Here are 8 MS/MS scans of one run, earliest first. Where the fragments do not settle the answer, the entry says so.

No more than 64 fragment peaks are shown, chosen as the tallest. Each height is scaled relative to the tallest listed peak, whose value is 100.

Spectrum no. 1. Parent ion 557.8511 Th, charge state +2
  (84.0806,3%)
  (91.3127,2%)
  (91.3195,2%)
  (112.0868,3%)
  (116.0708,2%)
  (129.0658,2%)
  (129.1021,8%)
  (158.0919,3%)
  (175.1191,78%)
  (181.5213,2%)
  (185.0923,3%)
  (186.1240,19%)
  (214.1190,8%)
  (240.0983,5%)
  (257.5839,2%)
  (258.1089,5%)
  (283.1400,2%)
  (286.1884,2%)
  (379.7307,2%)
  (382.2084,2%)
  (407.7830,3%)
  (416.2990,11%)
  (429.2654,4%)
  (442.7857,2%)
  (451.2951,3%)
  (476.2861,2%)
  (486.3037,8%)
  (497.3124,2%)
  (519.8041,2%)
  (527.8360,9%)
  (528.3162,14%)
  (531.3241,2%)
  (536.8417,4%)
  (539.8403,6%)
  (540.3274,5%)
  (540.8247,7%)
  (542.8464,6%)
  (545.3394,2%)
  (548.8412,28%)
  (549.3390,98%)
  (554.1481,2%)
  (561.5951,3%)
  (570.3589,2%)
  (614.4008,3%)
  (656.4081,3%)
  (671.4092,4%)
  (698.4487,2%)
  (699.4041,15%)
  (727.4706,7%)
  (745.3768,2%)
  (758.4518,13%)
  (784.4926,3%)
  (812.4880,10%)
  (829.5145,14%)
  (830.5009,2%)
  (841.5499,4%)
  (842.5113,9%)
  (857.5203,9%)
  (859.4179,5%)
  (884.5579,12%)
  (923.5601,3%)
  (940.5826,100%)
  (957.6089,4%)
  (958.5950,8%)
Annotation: no ion series assigned
Best candidate: none found

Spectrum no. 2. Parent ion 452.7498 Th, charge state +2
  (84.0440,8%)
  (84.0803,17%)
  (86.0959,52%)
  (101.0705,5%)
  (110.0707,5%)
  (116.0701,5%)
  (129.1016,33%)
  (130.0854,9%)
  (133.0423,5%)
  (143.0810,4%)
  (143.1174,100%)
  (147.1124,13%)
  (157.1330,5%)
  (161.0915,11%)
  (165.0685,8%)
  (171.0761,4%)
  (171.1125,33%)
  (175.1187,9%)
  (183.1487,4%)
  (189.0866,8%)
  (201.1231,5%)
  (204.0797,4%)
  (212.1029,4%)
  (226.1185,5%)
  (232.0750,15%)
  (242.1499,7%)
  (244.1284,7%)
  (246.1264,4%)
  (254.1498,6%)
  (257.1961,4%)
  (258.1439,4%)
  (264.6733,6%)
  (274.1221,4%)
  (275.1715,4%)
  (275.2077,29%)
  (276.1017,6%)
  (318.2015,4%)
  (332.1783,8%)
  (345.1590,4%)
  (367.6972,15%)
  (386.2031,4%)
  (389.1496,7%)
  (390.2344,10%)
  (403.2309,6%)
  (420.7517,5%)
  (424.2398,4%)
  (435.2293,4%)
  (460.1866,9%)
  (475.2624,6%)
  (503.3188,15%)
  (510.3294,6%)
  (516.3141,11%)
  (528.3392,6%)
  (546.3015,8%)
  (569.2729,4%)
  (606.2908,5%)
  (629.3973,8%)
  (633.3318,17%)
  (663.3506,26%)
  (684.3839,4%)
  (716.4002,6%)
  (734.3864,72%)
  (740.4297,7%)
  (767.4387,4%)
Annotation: y(1)+ +K (147.1124), y(2)+ +K (275.2077), y(3)+ +D (390.2344), y(4)+ +L (503.3188), y(5)+ +C[+57.0215] (663.3506), y(5)++ (332.1783), y(6)+ +A (734.3864), y(6)++ (367.6972), y(7)++ +L (424.2398), b(2)+ +GL (171.1125), b(3)+ +A (242.1499), y(1)-H2O+ (129.1016), y(1)-NH3+ (130.0854), y(2)-H2O+ (257.1961), a(2)+ (143.1174), int AC[+57.0215]-CO (204.0797), int AC[+57.0215] (232.0750), int DK (244.1284), int C[+57.0215]L-CO (246.1264), int C[+57.0215]L (274.1221), int LAC[+57.0215] (345.1590), int C[+57.0215]LD (389.1496), int AC[+57.0215]LD (460.1866), Imm-K-NH3 (84.0803), Imm-L/I (86.0959), Imm-C(cam) (133.0423)
Best candidate: GLAC[+57.0215]LDKK
Assignment confidence: near certain
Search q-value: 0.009
Order not shown by the fragments: none

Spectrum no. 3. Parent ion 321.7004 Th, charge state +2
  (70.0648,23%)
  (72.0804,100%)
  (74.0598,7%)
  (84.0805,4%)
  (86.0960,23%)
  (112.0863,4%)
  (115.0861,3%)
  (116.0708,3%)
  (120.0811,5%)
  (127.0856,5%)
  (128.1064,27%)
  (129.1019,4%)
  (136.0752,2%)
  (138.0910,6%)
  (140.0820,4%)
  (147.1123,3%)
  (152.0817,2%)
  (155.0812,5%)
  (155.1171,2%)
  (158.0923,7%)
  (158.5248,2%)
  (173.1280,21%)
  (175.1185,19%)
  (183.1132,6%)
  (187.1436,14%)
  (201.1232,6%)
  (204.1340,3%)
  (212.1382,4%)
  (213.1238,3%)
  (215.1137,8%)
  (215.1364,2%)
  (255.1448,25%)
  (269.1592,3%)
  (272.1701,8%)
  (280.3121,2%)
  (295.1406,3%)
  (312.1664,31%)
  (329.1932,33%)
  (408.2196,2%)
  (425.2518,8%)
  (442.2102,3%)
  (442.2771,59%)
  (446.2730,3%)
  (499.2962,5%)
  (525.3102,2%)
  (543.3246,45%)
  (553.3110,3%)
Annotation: no ion series assigned
Best candidate: unknown

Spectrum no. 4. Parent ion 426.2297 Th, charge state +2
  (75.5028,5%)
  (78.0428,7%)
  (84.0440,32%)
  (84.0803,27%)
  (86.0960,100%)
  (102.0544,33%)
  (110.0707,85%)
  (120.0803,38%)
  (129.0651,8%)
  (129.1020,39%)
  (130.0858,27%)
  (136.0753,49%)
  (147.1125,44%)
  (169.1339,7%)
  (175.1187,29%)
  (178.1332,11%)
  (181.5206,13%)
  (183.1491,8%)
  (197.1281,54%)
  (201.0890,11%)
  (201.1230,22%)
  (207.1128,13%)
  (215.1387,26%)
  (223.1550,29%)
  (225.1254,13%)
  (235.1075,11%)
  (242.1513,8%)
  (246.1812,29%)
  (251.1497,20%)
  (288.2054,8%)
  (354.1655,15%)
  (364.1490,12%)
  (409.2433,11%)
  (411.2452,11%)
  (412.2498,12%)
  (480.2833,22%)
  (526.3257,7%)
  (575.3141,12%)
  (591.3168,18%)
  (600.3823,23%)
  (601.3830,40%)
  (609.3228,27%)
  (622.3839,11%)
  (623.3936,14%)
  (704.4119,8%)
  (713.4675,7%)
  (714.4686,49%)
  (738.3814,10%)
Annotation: y(1)+ +K (147.1125), y(2)+ +V (246.1812), y(3)+ +Y (409.2433), y(4)+ +A (480.2833), y(5)+ +E (609.3228), y(1)-H2O+ (129.1020), y(1)-NH3+ (130.0858), y(5)-H2O+ (591.3168), b(2)-H2O+ (225.1254), b(3)-H2O+ (354.1655), a(1)+ (102.0544), a(2)+ (215.1387), int EAY (364.1490), Imm-E-H2O (84.0440), Imm-K-NH3 (84.0803), Imm-L/I (86.0960), Imm-Y (136.0753)
Best candidate: ELEAYVK
Assignment confidence: very likely
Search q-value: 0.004
Order not shown by the fragments: E1-L2

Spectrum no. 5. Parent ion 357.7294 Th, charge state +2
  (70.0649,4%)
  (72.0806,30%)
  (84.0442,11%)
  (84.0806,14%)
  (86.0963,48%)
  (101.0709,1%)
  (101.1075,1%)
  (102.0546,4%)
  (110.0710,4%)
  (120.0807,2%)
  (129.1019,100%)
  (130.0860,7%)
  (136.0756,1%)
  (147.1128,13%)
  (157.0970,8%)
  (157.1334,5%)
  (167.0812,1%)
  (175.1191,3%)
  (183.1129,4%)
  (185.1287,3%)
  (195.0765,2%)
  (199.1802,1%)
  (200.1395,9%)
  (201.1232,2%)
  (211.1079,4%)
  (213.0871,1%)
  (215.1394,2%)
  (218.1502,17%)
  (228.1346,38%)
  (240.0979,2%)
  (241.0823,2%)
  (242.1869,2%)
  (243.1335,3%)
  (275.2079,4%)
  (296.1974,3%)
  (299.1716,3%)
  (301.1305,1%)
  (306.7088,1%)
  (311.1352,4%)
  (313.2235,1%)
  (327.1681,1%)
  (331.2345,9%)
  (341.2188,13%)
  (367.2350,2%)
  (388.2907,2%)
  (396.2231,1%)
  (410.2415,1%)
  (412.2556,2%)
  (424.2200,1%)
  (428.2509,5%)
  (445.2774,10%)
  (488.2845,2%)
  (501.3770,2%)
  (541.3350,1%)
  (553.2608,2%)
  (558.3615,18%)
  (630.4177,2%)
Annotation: y(1)+ +K (147.1128), y(2)+ +A (218.1502), y(3)+ +L (331.2345), y(4)+ +N (445.2774), y(5)+ +L (558.3615), b(2)+ +GV (157.0970), y(1)-NH3+ (130.0860), y(2)-H2O+ (200.1395), y(2)-NH3+ (201.1232), y(3)-H2O+ (313.2235), y(4)-NH3+ (428.2509), y(5)-NH3+ (541.3350), a(2)+ (129.1019), a(3)+ (242.1869), int LA-CO (157.1334), int LA (185.1287), int LN (228.1346), int NLA (299.1716), int LNL (341.2188), int LNLA (412.2556), Imm-V (72.0806), Imm-K-NH3 (84.0806), Imm-L/I (86.0963), Imm-K (101.1075)
Best candidate: GVLNLAK
Assignment confidence: very likely
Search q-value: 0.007
Order not shown by the fragments: G1-V2

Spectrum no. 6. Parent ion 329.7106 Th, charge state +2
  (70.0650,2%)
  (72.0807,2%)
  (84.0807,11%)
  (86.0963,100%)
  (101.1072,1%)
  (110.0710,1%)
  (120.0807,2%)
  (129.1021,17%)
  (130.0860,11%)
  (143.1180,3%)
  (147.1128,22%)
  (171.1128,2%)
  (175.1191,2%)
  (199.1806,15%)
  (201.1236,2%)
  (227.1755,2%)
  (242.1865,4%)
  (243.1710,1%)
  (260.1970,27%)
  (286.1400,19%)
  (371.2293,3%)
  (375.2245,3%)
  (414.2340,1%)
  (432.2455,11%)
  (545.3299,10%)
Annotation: no ion series assigned
Best candidate: no reliable match

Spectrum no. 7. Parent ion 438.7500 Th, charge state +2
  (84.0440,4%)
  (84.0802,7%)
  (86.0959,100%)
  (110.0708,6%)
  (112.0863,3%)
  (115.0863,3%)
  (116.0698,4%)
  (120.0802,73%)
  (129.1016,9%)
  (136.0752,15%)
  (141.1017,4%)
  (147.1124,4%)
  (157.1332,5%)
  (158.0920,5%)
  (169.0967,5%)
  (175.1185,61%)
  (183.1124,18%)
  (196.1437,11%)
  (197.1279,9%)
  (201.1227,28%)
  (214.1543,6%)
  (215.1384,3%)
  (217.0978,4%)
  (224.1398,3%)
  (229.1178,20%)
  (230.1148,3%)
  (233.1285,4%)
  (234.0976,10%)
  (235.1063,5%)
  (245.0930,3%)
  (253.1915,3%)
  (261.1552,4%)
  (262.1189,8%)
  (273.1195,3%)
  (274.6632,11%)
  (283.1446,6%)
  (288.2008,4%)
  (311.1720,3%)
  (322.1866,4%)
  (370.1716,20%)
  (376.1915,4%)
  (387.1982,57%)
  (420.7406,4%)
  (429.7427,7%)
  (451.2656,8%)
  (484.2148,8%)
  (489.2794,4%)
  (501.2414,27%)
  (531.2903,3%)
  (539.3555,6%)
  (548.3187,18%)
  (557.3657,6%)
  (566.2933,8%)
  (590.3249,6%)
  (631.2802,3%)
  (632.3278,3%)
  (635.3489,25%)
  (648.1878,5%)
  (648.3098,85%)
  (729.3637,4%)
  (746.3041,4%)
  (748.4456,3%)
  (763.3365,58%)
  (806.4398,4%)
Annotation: y(1)+ +R (175.1185), y(2)+ +I (288.2008), y(3)+ +Y (451.2656), y(4)+ +P (548.3187), y(4)++ (274.6632), y(5)+ +S (635.3489), y(1)-NH3+ (158.0920), y(4)-NH3+ (531.2903), b(2)-H2O+ (224.1398), b(3)-H2O+ (311.1720), a(2)+ (214.1543), precursor-H2O++ (429.7427), Imm-Q-NH3 (84.0440), Imm-L/I (86.0959), Imm-R-NH3 (112.0863), Imm-Y (136.0752)
Best candidate: QLSPYIR
Assignment confidence: near certain
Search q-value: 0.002
Order not shown by the fragments: Q1-L2

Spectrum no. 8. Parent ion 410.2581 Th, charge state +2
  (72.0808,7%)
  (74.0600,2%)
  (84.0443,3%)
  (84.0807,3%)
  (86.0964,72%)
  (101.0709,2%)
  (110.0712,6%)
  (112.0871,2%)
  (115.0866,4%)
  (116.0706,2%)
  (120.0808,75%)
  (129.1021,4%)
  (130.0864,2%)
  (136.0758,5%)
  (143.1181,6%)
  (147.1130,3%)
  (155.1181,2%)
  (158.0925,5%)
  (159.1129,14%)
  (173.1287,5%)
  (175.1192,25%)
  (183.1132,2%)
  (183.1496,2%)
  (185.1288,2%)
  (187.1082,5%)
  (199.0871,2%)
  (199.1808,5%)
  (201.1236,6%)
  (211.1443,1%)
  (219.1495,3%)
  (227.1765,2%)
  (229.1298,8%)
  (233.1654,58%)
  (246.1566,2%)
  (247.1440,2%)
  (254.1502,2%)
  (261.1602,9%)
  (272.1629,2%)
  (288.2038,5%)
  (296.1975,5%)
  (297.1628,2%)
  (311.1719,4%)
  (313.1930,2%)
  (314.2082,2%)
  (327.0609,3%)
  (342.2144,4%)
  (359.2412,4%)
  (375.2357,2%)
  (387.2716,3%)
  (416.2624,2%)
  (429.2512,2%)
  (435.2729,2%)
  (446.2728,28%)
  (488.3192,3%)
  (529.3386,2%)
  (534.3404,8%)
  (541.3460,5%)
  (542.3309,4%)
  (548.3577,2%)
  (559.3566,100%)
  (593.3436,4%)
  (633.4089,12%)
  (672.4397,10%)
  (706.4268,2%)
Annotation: y(1)+ +R (175.1192), y(2)+ +A (246.1566), y(3)+ +L (359.2412), y(4)+ +S (446.2728), y(5)+ +L (559.3566), y(6)+ +I (672.4397), b(2)+ +FI (261.1602), y(1)-NH3+ (158.0925), y(2)-NH3+ (229.1298), y(3)-NH3+ (342.2144), y(4)-NH3+ (429.2512), y(5)-H2O+ (541.3460), y(5)-NH3+ (542.3309), a(2)+ (233.1654), int LS-CO (173.1287), int LS-H2O (183.1132), int LA (185.1288), int IL-CO (199.1808), int LS (201.1236), int IL (227.1765), int SLA-H2O (254.1502), int SLA (272.1629), int ILS-H2O (296.1975), int ILS (314.2082), Imm-L/I (86.0964), Imm-R-NH3 (112.0871), Imm-F (120.0808)
Best candidate: FILSLAR
Assignment confidence: likely
Competing matches: FLISLAR [long shot]
These differ only by I and L, which have the same mass.

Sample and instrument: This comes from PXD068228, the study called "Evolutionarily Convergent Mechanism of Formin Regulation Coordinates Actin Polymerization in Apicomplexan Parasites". The sample derives from Toxoplasma gondii ME49. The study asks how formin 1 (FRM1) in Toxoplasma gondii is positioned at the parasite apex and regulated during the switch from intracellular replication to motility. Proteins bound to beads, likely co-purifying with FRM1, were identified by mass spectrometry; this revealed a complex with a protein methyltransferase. Sample details: strain: ME49; extract: in-gel tryptic digest. Digest: trypsin. Instrument of acquisition: Orbitrap Eclipse.